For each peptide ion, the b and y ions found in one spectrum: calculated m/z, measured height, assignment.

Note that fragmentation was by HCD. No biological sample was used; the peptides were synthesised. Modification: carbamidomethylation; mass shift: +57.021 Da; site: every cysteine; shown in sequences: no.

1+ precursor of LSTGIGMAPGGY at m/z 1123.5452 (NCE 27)
182.08 1 y1
239.10 1 y2
296.12 1 y3
359.19 5 b4
393.18 100 y4
464.21 57 y5
472.28 7 b5
595.25 4 y6
652.28 10 y7
660.34 10 b7
731.38 48 b8
765.36 4 y8
822.38 5 y9
828.43 2 b9
885.45 4 b10
923.43 5 y10
942.47 6 b11
1010.46 1 y11

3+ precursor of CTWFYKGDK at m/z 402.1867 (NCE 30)
147.11 42 y1
224.13 2 y4++
262.09 22 b2
262.14 12 y2
305.66 17 y5++
319.16 100 y3
379.20 43 y6++
447.26 55 y4
448.16 13 b3
472.24 18 y7++
522.76 9 y8++
610.32 68 y5
757.39 81 y6

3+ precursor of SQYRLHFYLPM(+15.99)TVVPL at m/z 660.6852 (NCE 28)
132.10 2 y1
229.15 100 y2
328.22 3 y3
379.16 2 b3
466.74 1 b7++
548.27 5 b8++
604.81 11 b9++
648.35 1 b5
653.34 2 b10++
723.40 2 y12++
726.86 11 b11++
777.38 15 b12++
785.41 5 b6
826.92 9 b13++
876.45 9 b14++
932.47 3 b7
1095.54 5 b8
1208.62 27 b9

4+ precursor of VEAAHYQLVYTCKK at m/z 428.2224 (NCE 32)
147.11 6 y1
229.12 15 b2
254.63 1 b5++
268.65 4 y4++
275.21 18 y2
300.16 1 b3
350.18 15 y5++
399.71 3 y6++
400.19 4 b7++
435.24 29 y3
447.23 2 y10+++
456.25 1 y7++
456.73 1 b8++
494.59 1 y12+++
508.25 2 b5
520.28 1 y8++
536.29 47 y4
601.82 2 y9++
670.34 4 y10++
671.31 3 b6
699.35 100 y5
705.86 2 y11++
741.38 2 y12++
798.42 24 y6
911.50 7 y7
912.46 8 b8
1039.56 2 y8
1202.62 1 y9

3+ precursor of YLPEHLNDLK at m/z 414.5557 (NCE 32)
147.11 62 y1
260.20 100 y2
277.15 12 b2
370.21 23 y6++
375.22 6 y3
434.73 6 y7++
483.26 36 y8++
489.27 21 y4
539.80 2 y9++
548.28 1 b9++
602.35 25 y5
739.41 31 y6
868.45 13 y7
965.51 2 y8

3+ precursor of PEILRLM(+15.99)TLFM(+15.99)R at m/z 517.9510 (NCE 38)
175.12 38 y1
227.10 100 b2
305.19 13 b5++
322.15 3 y2
340.19 13 b3
435.25 5 b7++
453.27 3 b4
469.22 12 y3
485.77 7 b8++
582.31 14 y4
606.83 13 y9++
609.37 7 b5
663.38 38 y10++
683.35 9 y5
727.90 31 y11++
943.47 2 y7
970.54 3 b8
1083.62 2 b9

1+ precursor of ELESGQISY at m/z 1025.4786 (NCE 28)
182.08 3 y1
243.13 23 b2
269.11 10 y2
372.18 28 b3
382.20 10 y3
459.21 15 b4
510.26 8 y4
516.23 13 b5
644.29 100 b6
654.31 7 y6
757.37 52 b7
783.35 4 y7
844.40 12 b8
896.44 1 y8

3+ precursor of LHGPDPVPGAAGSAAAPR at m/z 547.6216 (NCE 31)
172.11 2 y3++
175.12 6 y1
251.15 5 b2
272.17 7 y2
308.17 4 b3
309.16 15 b6++
343.21 10 y3
358.69 3 b7++
414.25 25 y4
435.73 5 b9++
463.25 100 y11++
471.25 5 b10++
485.28 12 y5
506.76 2 b11++
520.25 20 b5
572.32 16 y6
617.30 18 b6
629.34 51 y7
700.37 24 y8
716.37 73 b7
771.41 12 y9
828.43 21 y10
870.45 3 b9
925.48 35 y11
941.48 6 b10

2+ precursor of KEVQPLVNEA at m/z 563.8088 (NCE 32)
219.10 13 y2
258.14 10 b2
291.67 25 b5++
333.14 29 y3
348.21 19 b6++
357.21 19 b3
397.74 6 b7++
432.21 8 y4
454.76 3 b8++
485.27 78 b4
519.28 19 b9++
545.29 2 y5
582.32 20 b5
642.35 42 y6
695.41 89 b6
770.40 2 y7
794.48 100 b7
908.52 59 b8
1037.56 6 b9

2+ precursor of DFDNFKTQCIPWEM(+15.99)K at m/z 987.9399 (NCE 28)
147.11 4 y1
263.10 6 b2
294.15 24 y2
378.13 5 b3
423.19 10 y3
492.17 13 b4
578.74 1 b9++
609.27 5 y4
635.28 1 b10++
639.24 19 b5
668.82 3 y10++
706.32 100 y5
742.36 3 y11++
767.34 3 b6
799.38 8 y12++
819.41 6 y6
841.37 1 b13++
856.89 6 y13++
868.38 8 b7
930.43 7 y14++
979.44 21 y7
996.44 7 b8
1107.50 4 y8
1156.47 6 b9
1208.54 17 y9
1269.56 25 b10
1336.64 8 y10
1366.61 1 b11
1483.71 2 y11
1552.69 3 b12
1681.73 3 b13

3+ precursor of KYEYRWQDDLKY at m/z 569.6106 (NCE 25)
182.08 48 y1
292.17 5 b2
310.18 14 y2
370.69 2 b5++
421.21 3 b3
423.26 27 y3
527.76 2 b7++
538.29 4 y4
585.27 8 b8++
642.79 100 b9++
643.81 17 y9++
653.31 2 y5
699.33 82 b10++
708.33 39 y10++
763.38 58 b11++
781.37 3 y6
789.86 77 y11++
1284.56 2 b9
1397.65 3 b10

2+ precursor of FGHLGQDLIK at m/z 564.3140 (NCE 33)
147.11 100 y1
205.10 18 b2
260.20 27 y2
342.16 63 b3
373.28 13 y3
378.18 8 b7++
455.24 17 b4
462.27 68 y8++
490.78 24 y9++
673.39 46 y6
755.35 28 b7
786.47 32 y7
868.43 26 b8

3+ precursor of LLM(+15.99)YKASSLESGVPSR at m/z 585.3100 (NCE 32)
175.12 12 y1
180.11 10 y3++
227.18 16 b2
229.64 2 y4++
262.15 3 y2
301.67 1 y6++
359.20 83 y3
374.21 13 b3
455.74 1 b8++
458.27 9 y4
512.28 1 b9++
515.29 46 y5
537.27 4 b4
576.80 4 b10++
602.33 100 y6
609.33 7 y12++
690.86 5 y13++
698.36 1 b13++
731.37 48 y7
736.41 4 b6
764.38 25 y14++
820.92 7 y15++
823.44 3 b7
844.45 5 y8
910.47 12 b8
931.48 4 y9
1018.52 9 y10
1023.55 6 b9
1089.55 13 y11
1152.60 2 b10
1217.65 2 y12
1296.65 3 b12